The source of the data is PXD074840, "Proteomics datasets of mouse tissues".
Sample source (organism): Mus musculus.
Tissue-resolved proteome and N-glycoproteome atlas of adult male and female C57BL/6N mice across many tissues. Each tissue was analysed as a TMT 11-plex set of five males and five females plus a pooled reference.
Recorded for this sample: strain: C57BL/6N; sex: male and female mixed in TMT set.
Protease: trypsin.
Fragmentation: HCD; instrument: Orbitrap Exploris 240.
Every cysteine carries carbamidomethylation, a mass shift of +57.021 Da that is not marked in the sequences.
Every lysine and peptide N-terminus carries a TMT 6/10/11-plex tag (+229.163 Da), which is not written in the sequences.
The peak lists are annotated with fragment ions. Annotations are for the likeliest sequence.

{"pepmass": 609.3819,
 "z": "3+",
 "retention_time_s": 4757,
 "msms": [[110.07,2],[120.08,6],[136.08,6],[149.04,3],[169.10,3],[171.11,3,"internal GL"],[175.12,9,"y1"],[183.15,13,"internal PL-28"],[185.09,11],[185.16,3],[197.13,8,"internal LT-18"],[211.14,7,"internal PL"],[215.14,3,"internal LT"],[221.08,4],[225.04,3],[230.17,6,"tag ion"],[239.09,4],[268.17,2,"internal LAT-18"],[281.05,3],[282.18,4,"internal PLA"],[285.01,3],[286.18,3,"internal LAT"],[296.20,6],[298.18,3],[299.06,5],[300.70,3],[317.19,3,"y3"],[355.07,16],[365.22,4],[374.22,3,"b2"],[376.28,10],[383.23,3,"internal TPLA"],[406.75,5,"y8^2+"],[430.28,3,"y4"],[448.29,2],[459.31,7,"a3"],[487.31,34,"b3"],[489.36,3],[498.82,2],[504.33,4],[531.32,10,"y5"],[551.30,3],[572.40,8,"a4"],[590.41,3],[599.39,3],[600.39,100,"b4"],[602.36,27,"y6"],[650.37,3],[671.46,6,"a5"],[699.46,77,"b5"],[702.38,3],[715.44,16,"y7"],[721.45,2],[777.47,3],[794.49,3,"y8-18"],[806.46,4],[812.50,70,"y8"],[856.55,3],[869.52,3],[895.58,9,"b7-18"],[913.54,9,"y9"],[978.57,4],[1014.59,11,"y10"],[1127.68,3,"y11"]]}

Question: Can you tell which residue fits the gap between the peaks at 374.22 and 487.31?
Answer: A gap of 113.09 fits leucine or isoleucine (L/I), residue mass 113.08.

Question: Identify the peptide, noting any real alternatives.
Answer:
#1 SGLLVLTTPLATLAAR | 99%
Likely co-fragmented peptide: SYAVVGVPPDVMGIGPAYAIPAALQK (5+, m/z 609.35): y1 376.28, y2 504.33, b3 551.30, b4 650.37, b6 806.46, y6 856.55